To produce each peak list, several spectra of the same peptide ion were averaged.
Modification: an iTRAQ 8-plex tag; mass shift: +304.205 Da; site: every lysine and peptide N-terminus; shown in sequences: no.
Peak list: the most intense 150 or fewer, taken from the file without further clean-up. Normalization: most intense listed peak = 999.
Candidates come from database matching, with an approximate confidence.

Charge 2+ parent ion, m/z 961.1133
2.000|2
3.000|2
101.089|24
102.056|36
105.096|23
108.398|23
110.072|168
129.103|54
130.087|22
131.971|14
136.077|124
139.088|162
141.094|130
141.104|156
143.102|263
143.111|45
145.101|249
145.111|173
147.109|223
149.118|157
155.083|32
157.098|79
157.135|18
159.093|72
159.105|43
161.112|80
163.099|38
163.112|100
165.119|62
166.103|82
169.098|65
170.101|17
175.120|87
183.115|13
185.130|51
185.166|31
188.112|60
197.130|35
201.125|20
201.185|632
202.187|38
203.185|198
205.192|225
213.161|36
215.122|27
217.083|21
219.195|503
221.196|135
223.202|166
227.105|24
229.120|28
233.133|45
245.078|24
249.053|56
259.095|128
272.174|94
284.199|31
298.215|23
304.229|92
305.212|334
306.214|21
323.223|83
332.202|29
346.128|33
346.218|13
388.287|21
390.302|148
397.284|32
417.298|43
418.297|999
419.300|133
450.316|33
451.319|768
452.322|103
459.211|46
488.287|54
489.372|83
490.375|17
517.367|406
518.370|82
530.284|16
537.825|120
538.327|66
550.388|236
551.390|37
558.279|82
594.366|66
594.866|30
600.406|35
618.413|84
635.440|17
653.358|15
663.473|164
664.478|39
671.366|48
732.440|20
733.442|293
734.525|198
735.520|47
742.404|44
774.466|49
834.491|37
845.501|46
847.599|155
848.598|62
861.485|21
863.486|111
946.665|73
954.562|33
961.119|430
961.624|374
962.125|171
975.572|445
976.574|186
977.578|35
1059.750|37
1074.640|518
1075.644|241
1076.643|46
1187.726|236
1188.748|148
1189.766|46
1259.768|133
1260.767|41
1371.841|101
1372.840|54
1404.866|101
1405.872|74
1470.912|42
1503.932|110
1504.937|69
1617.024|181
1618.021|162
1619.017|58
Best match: LVTDELVIALVK, probability 99%
Explained intensity: 53%
Backbone bonds with an ion: 11 of 11
Source protein: Adenylate kinase (adk, P69441)
Protein positions: 58-69
Order not shown by the fragments: none
What each peak is: y1 +K at 451.319; y2 +V at 550.388; y3 +L at 663.473; y5 +IA at 847.599; y6 +V at 946.665; y7 +L at 1059.750; y10 +TDE at 1404.866; y11 +V at 1503.932; b1 +L at 418.297; b2 +V at 517.367; b3 +T at 618.413; b4 +D at 733.442; b6 +EL at 975.572; b7 +V at 1074.640; b8 +I at 1187.726; b10 +AL at 1371.841; b11 +V at 1470.912; b3-18 at 600.406; a1 at 390.302; a2 at 489.372; prec^2+ at 961.119; internal IA-28 at 157.135; internal VT-18 at 183.115; internal IA at 185.130; internal LV-28 at 185.166; internal VT at 201.125; internal LV at 213.161; internal TD at 217.083; internal DE at 245.078; internal VIA at 284.199; internal IAL at 298.215; internal TDE at 346.128; internal LVIA at 397.284; internal TDEL at 459.211; immonium E at 102.056; tag ion at 305.212; tag ion isotope at 306.214; b1 isotope at 419.300; y1 isotope at 452.322; a2 isotope at 490.375; b2 isotope at 518.370; y2 isotope at 551.390; y3 isotope at 664.478; y5 isotope at 848.598; prec^2+ isotope at 961.624; prec^2+ 2nd isotope at 962.125; b6 isotope at 976.574; b6 2nd isotope at 977.578; b7 isotope at 1075.644; b7 2nd isotope at 1076.643; b8 isotope at 1188.748; b8 2nd isotope at 1189.766; b10 isotope at 1372.840; y10 isotope at 1405.872; y11 isotope at 1504.937

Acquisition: Source organism: Escherichia coli. For these spectra the fragmentation method was HCD.